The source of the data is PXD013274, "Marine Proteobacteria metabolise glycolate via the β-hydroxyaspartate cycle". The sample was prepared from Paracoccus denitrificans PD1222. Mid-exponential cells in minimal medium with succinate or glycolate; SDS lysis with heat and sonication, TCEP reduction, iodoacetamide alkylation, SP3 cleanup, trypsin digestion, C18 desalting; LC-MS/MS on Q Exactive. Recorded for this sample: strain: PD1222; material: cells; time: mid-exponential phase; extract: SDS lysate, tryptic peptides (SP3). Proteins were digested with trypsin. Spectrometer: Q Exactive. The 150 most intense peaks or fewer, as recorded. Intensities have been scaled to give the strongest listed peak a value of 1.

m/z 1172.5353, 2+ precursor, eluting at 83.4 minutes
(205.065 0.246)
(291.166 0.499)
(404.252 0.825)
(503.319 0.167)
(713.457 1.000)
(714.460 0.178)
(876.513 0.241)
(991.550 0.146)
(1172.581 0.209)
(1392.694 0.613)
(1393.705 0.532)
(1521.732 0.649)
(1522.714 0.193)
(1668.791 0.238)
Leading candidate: GM[Oxidation]VDGEAFEGGSAEDYPLVLGSK (fairly high)
PTMs: oxidation on M2
Monoisotopic mass: 2343.0577 Da
Matched intensity: 93%
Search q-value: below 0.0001
Taxon: Paracoccus denitrificans
Precursor neutral mass: 2343.056 Da
Stretches of unproven order: G1-M2, V3-A7, G10-E14, P17-L18, G21-K23
Annotated peaks:
  205.065 b2
  291.166 y3
  404.252 y4
  503.319 y5
  713.457 y7
  714.460 y7 isotope
  876.513 y8
  991.550 y9
  1392.694 y14
  1393.705 y14 isotope
  1521.732 y15
  1668.791 y16